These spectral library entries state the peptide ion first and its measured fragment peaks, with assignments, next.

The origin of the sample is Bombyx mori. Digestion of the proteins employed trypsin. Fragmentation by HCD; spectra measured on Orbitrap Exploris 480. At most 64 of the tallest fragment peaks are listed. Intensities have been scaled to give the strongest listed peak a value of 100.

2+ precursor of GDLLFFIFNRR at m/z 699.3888
147.113 5
158.093 5 y1-NH3
159.092 15
169.134 7
173.056 4 b2
175.119 54 y1
185.165 6
199.181 12 internal LL-CO
213.160 4
227.175 11 internal LL
233.165 10 internal LF-CO
240.135 5
258.146 9 a3
261.159 7 internal LF
267.149 7 internal FF-CO
286.140 83 b3
295.145 8 internal FF
320.124 5
353.215 4 y5++
371.231 9 a4
399.226 18 b4
426.748 8 y6++
428.238 7 y3-NH3
433.209 6
435.201 4
436.206 4
452.226 6
500.282 20 y7++
501.272 6
518.302 6 a5
546.295 9 b5
551.298 7
556.822 14 y8++
575.306 23 y4-NH3
592.334 9 y4
613.366 100 y9++
632.341 5
678.373 7
682.339 6
688.391 27 y5-NH3
690.882 6 precursor-NH3++
693.362 5 b6
696.388 7
705.417 9 y5
792.453 5
810.468 5
825.444 10
835.460 49 y6-NH3
841.487 6
842.473 10
843.460 9
845.430 4
852.487 17 y6
939.529 7
940.521 5
957.529 9
982.528 56 y7-NH3
999.551 21 y7
1069.626 4
1070.620 4
1095.612 15 y8-NH3
1112.635 5 y8
1223.657 6 b10
1241.669 16
Conf.: 0.99

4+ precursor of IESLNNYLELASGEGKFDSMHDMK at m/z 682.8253
201.124 38
209.056 13
212.104 22
215.139 46 a2
226.083 38
229.120 10
234.145 17
243.109 38
243.135 37 b2
278.154 25 y2
283.144 44
284.152 11
300.156 18
311.139 11
330.168 7 b3
351.166 7
369.176 8
380.161 9
393.182 15 y3
398.178 18
530.240 15 y4
539.333 11
553.301 11
562.827 26
592.276 11
619.319 7
619.773 12
654.315 8 b6-NH3
655.303 11
666.366 7
668.328 9
671.327 17
691.297 9 y12++
727.472 54
734.816 20 y13++
735.319 23 y13++ M+1
747.374 8
748.310 12 y6
753.381 15
770.337 19 y14++
770.835 20 y14++ M+1
817.378 9 b7-NH3
826.879 10 y15++
827.378 15 y15++ M+1
834.403 13 b7
854.405 16
866.464 23
891.363 11
891.895 17
913.554 19
948.436 11
952.534 16
968.480 8
979.547 10
1010.409 18 y8
1027.600 13
1054.520 22
1055.523 27
1066.588 9
1124.648 100
1137.615 16
1141.483 8
1195.533 9 y10
1238.537 7
Conf.: 0.90

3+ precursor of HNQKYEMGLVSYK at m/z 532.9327
157.134 9
159.113 80
175.119 24
187.108 22
195.112 12
199.181 100
200.103 10
223.109 9
227.176 42
240.133 15 y4-NH3++
243.108 9
246.123 11 b4-NH3++
252.109 38 b2
257.161 12
258.142 15
260.197 10
265.119 9
272.172 20
275.172 10
278.113 12
293.112 9
310.178 23 y2
315.128 9
322.170 23
327.163 18 b5-H2O++
336.167 10 b5++
360.226 11
362.156 14 b3-H2O
380.166 17 b3
397.205 48 y3
400.687 9 b6++
403.190 8
428.212 13
482.766 23
496.280 19 y4
508.265 13 b4
515.261 10
518.306 16
523.291 22
523.802 9
524.302 12
537.261 12
549.289 11
584.382 10
585.381 21
633.299 9
638.315 21
653.317 9 b5-H2O
663.311 10
666.385 36 y6
672.335 8
690.374 10
691.305 9
749.350 11
766.373 19
787.437 13
788.445 22
797.426 28 y7
837.411 77
878.450 32
926.469 17 y8
935.515 21
950.496 22
1089.531 9 y9
Conf.: 0.99

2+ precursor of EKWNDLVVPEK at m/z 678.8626
147.113 27 y1
159.092 16 imm(W)
169.134 3 internal VP-CO
173.129 8
175.120 4
197.128 3 internal VP
199.108 10 internal PE-CO
200.103 10
201.124 6
222.124 8
227.103 21 internal PE
240.100 3
240.134 44 b2-H2O
258.145 13 b2
260.114 5
272.174 6
276.156 11 y2
278.154 4
300.172 3
305.137 6
322.155 7
328.187 4 internal DLV
333.130 10
337.189 4
343.162 7 internal NDL
350.150 7
355.200 4 y3-H2O
373.209 100 y3
386.181 9
416.158 6 internal WND
420.164 6
426.214 4 b3-H2O
442.231 12 internal NDLV
444.226 10 b3
472.277 19 y4
529.241 4 internal WNDL
541.310 3
571.342 4 y5
600.315 3
611.283 3
628.307 8
655.283 3 b5-H2O
673.289 3 b5
684.430 6 y6
727.380 4
768.376 4
784.365 3
799.457 6 y7
831.429 3
855.418 4
856.403 3
867.437 6 b7-H2O
868.427 3 b7-NH3
885.446 6 b7
913.499 12 y8
930.487 3
936.533 3
966.501 4 b8-H2O
967.503 4 b8-H2O M+1
984.475 10
985.454 8
1098.531 3
1099.576 17 y9
1116.577 3
Conf.: 0.99

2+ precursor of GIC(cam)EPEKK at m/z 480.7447
101.071 3
101.485 2
102.055 4 imm(E)
110.072 9
112.087 4
113.072 4
120.081 3
122.437 2
129.102 37 y1-H2O
130.087 11 y1-NH3
133.043 23 imm(C(cam))
136.076 12
143.103 2
143.107 2
143.118 100 a2
143.132 3
147.113 16 y1
158.093 2
171.113 15 b2
175.119 13
175.861 2
199.071 3
203.104 2
227.103 11 internal EP
233.130 3
240.135 6
243.111 4
257.199 4 y2-H2O
262.085 6 internal C(cam)E-CO
262.154 2
266.125 2
275.209 16 y2
281.269 2
290.082 12 internal C(cam)E
300.953 2
307.114 3
331.143 5 b3
338.186 3
355.199 18 internal PEK
387.181 3 y6-NH3++
387.676 2
395.691 9 y6++
417.214 4
437.214 14
448.488 2
452.231 4 y7++
463.228 5
469.218 4
483.297 4 y4-H2O
501.303 35 y4
501.393 3
612.333 8 y5-H2O
613.352 2
630.344 7 y5
641.283 2
739.387 2
772.367 4 y6-H2O
773.360 4 y6-NH3
790.376 48 y6
Conf.: 0.99